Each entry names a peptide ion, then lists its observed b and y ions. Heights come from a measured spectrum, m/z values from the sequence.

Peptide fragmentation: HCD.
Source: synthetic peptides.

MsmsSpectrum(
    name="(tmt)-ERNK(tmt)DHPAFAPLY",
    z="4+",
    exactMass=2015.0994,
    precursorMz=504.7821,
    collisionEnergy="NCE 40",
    data=[
    (182.081, 0.470, "y1"),
    (258.161, 0.010, "b2²⁺"),
    (295.165, 0.020, "y2"),
    (359.213, 0.020, "b1"),
    (367.885, 0.330, "b5³⁺"),
    (392.218, 0.010, "y3"),
    (413.572, 0.320, "b6³⁺"),
    (445.923, 0.240, "b7³⁺"),
    (469.602, 0.950, "b8³⁺"),
    (493.811, 0.020, "b4²⁺"),
    (518.624, 0.820, "b9³⁺"),
    (542.304, 0.490, "b10³⁺"),
    (551.324, 1.000, "b5²⁺"),
    (574.654, 0.030, "b11³⁺"),
    (612.349, 0.030, "b12³⁺"),
    (619.854, 0.230, "b6²⁺"),
    (668.380, 0.040, "b7²⁺"),
    (703.899, 0.140, "b8²⁺"),
    (777.433, 0.110, "b9²⁺"),
    (812.952, 0.060, "b10²⁺"),
    (1101.642, 0.030, "b5")
]
)

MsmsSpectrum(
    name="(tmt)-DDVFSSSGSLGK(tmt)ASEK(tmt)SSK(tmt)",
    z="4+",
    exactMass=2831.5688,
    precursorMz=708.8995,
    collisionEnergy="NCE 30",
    data=[
    (345.197, 0.410, "b1"),
    (376.276, 0.280, "y1"),
    (454.302, 0.440, "y4²⁺"),
    (460.224, 1.000, "b2"),
    (463.308, 0.120, "y2"),
    (517.994, 0.100, "y8³⁺"),
    (518.824, 0.110, "y5²⁺"),
    (537.001, 0.230, "y9³⁺"),
    (550.340, 0.180, "y3"),
    (559.292, 0.410, "b3"),
    (562.340, 0.210, "y6²⁺"),
    (574.696, 0.220, "y10³⁺"),
    (597.858, 0.350, "y7²⁺"),
    (603.706, 0.140, "y11³⁺"),
    (622.714, 0.240, "y12³⁺"),
    (651.724, 0.210, "y13³⁺"),
    (680.735, 0.230, "y14³⁺"),
    (706.361, 0.260, "b4"),
    (758.768, 0.340, "y16³⁺"),
    (761.753, 0.130, "b16³⁺"),
    (776.487, 0.080, "y8²⁺"),
    (791.791, 0.520, "y17³⁺"),
    (793.393, 0.110, "b5"),
    (804.998, 0.370, "y9²⁺"),
    (819.941, 0.130, "b12²⁺"),
    (830.134, 0.140, "y18³⁺"),
    (855.459, 0.100, "b13²⁺"),
    (861.540, 0.070, "y10²⁺"),
    (880.425, 0.050, "b6"),
    (933.567, 0.120, "y12²⁺"),
    (963.496, 0.110, "b15²⁺"),
    (977.083, 0.100, "y13²⁺"),
    (1020.599, 0.080, "y14²⁺"),
    (1064.115, 0.130, "y15²⁺"),
    (1194.709, 0.040, "y7")
]
)

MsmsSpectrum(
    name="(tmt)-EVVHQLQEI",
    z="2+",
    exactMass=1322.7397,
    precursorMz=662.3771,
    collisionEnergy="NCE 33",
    data=[
    (132.102, 0.060, "y1"),
    (261.145, 0.020, "y2"),
    (347.708, 0.150, "b4²⁺"),
    (359.213, 0.030, "b1"),
    (389.203, 0.070, "y3"),
    (411.737, 1.000, "b5²⁺"),
    (458.281, 0.100, "b2"),
    (468.279, 0.450, "b6²⁺"),
    (502.287, 0.020, "y4"),
    (532.309, 0.550, "b7²⁺"),
    (557.350, 0.280, "b3"),
    (596.830, 0.440, "b8²⁺"),
    (694.409, 0.360, "b4"),
    (767.405, 0.020, "y6"),
    (822.467, 0.210, "b5"),
    (935.551, 0.120, "b6")
]
)

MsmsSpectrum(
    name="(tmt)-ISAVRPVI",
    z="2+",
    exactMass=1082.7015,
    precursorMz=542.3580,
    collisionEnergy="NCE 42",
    data=[
    (132.102, 0.050, "y1"),
    (231.170, 0.110, "y2"),
    (328.223, 0.250, "y3"),
    (343.254, 0.310, "b1"),
    (371.235, 0.020, "y7²⁺"),
    (378.750, 0.560, "b5²⁺"),
    (427.276, 0.070, "b6²⁺"),
    (430.286, 0.250, "b2"),
    (476.811, 0.070, "b7²⁺"),
    (484.324, 0.050, "y4"),
    (501.323, 1.000, "b3"),
    (600.392, 0.420, "b4"),
    (654.430, 0.080, "y6"),
    (741.462, 0.490, "y7")
]
)

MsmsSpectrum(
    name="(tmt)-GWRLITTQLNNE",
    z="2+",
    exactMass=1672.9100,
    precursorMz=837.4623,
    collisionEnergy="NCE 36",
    data=[
    (148.060, 0.040, "y1"),
    (262.103, 0.200, "y2"),
    (287.192, 0.070, "b1"),
    (376.146, 0.070, "y3"),
    (473.271, 0.040, "b2"),
    (478.798, 0.050, "b6²⁺"),
    (489.230, 0.030, "y4"),
    (529.321, 0.120, "b7²⁺"),
    (593.351, 1.000, "b8²⁺"),
    (629.372, 0.080, "b3"),
    (649.893, 0.430, "b9²⁺"),
    (706.914, 0.690, "b10²⁺"),
    (763.936, 0.310, "b11²⁺"),
    (855.540, 0.080, "b5"),
    (956.588, 0.050, "b6"),
    (1185.694, 0.190, "b8"),
    (1298.778, 0.060, "b9"),
    (1412.821, 0.050, "b10")
]
)

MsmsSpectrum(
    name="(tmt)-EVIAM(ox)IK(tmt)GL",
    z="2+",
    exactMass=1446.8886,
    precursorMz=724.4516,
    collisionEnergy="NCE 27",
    data=[
    (359.213, 0.640, "b1"),
    (458.281, 0.570, "b2"),
    (546.381, 0.330, "y3"),
    (571.365, 0.550, "b3"),
    (630.393, 1.000, "b7²⁺"),
    (642.402, 0.260, "b4"),
    (658.904, 0.280, "b8²⁺"),
    (659.465, 0.100, "y4"),
    (789.438, 0.110, "b5"),
    (806.501, 0.110, "y5"),
    (877.538, 0.280, "y6"),
    (902.522, 0.120, "b6"),
    (990.622, 0.230, "y7"),
    (1089.690, 0.160, "y8")
]
)